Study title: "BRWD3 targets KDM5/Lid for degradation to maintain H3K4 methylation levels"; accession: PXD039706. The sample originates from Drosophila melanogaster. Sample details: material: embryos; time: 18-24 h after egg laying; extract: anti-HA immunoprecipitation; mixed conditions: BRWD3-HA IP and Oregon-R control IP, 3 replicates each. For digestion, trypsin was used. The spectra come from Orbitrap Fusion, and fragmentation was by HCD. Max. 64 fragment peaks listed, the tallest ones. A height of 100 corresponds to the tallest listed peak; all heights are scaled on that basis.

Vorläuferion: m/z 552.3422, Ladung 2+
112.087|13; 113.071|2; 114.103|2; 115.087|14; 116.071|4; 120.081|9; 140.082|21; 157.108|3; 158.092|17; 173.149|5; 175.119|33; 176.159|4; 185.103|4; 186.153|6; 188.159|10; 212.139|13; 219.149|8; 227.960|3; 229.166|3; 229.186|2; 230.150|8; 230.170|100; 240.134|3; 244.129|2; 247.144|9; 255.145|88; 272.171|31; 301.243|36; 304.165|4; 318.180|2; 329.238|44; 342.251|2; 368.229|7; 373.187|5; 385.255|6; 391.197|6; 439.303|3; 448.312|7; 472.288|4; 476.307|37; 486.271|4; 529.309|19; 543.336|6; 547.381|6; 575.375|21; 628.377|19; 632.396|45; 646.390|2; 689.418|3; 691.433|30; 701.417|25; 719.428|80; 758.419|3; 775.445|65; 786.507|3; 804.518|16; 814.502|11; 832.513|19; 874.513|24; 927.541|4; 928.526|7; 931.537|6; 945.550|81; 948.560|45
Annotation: y1 (175.119) | y2 (272.171) | y3 (385.255) | y4 (472.288) | y5 (529.309) | y6 (628.377) | y7 (775.445) | b1 (329.238) | b2 (476.307) | b3 (575.375) | b4 (632.396) | b5 (719.428) | b6 (832.513) | y1-H2O (157.108) | y1-NH3 (158.092) | y2-NH3 (255.145) | y3-NH3 (368.229) | y7-NH3 (758.419) | b5-H2O (701.417) | b6-H2O (814.502) | a1 (301.243) | a2 (448.312) | a3 (547.381) | a5 (691.433) | a6 (804.518) | precursor-H2O^2 (543.336) | int(FV-CO) (219.149) | int(VGS) (244.129) | int(FV) (247.144) | int(FVG) (304.165) | int(FVGS) (391.197) | imm. R-NH3 (112.087) | imm. F (120.081) | tag ion (230.170)
Match: [+229.1629]-VFVGSLPR
Chance of being right: 99%
Chemical formula: C49[13C]4H87N12[15N]O12 | Calculated monoisotopic mass: 1102.6702 Da | Share of listed intensity explained: 74% | Backbone bonds with an ion: 7 of 7 | Residues whose order the peaks leave open: none